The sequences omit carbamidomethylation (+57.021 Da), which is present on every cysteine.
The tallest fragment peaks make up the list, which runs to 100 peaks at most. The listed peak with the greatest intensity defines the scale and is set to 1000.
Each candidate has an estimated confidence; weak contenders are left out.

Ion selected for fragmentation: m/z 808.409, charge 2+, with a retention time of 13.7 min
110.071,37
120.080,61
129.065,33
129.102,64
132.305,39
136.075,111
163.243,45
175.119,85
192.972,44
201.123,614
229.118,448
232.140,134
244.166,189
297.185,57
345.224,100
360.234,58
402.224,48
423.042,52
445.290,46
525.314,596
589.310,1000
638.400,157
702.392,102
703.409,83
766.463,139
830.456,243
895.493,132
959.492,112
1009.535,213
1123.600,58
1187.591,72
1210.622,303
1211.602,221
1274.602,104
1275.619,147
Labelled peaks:
ion	m/z
y1 +R	175.12
y2 +G	232.14
y3 +L	345.22
y5 +PM(ox)	589.31
y6 +L	702.39
y7 +Q	830.46
y8 +E	959.49
y10 +NN	1187.59
y11 +S	1274.60
b2 +DL	229.12
y5-CH4SO	525.31
y6-CH4SO	638.40
y8-CH4SO	895.49
y9-CH4SO	1009.54
y11-CH4SO	1210.62
a2	201.12
Peptide: DLISNNEQLPM(ox)LGR (confidence 99%)
Mods: oxidation on M11 | Calculated mass: 1614.8036 Da | Share of listed intensity explained: 74% | Order not fixed by the main ion series: D1-L2, P10-M11

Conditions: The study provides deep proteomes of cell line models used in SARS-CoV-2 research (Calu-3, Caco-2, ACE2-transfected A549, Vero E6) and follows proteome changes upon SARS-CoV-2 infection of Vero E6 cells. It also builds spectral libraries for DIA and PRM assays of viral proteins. The sample: material: cells. Enzyme: trypsin. Measurements were performed with Orbitrap Fusion Lumos as the instrument.